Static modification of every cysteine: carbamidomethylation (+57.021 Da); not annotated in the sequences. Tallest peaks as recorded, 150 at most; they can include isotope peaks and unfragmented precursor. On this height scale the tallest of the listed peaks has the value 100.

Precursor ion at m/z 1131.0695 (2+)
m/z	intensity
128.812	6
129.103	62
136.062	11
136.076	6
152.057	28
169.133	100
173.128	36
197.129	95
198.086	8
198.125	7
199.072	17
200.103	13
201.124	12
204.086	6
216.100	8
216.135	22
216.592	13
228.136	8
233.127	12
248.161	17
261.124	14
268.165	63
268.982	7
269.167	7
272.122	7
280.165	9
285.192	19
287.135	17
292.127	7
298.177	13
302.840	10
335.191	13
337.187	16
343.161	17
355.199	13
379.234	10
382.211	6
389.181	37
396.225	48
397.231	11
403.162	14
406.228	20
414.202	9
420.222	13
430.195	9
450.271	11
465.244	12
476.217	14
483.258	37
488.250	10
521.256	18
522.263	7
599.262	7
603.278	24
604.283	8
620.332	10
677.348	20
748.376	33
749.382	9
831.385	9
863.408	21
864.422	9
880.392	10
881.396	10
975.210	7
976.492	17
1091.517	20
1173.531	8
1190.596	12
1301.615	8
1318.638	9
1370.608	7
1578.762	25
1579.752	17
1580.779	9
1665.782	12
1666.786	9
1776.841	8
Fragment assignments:
136.076	immonium Y
173.128	a2
201.124	b2
228.136	int(AGV)
248.161	y2
268.165	int(PVA)
269.167	int(PVA) M+1
272.122	int(GVD)
280.165	b3-H2O
287.135	int(AQS)
298.177	b3
335.191	y3
343.161	int(QVD)
379.234	b4-H2O
389.181	int(PYQ)
396.225	int(PVAQ)
397.231	int(PVAQ) M+1
406.228	y4
450.271	b5-H2O
476.217	int(QSPY)
483.258	int(PVAQS)
488.250	int(PYQV)
521.256	y5
522.263	y5 M+1
603.278	int(PYQVD)
604.283	int(PYQVD) M+1
620.332	y6
677.348	y7
748.376	y8
749.382	y8 M+1
863.408	y9
976.492	y10
1091.517	y11
1190.596	y12
1301.615	y13-NH3
1318.638	y13
1578.762	y15
1579.752	y15 M+1
1665.782	y16
1666.786	y16 M+1
1776.841	y17-NH3
ID: SIPVAQSPYQVDIDAGVDASKT (near certain, 99%)
Modified residues: none; Molecular formula: C98H157N25O36; Theoretical neutral mass: 2260.1223 Da; Explained intensity: 53%; Bonds covered: 16 of 21; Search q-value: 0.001; Species: Planoprotostelium fungivorum; Measured neutral mass: 2260.124 Da; Specificity: one end was not made by the enzyme; Order taken from the database: S1-I2, V4-Q6, P8-Y9, K21-T22

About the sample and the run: Cleavage enzyme: trypsin. Instrument | Q Exactive HF.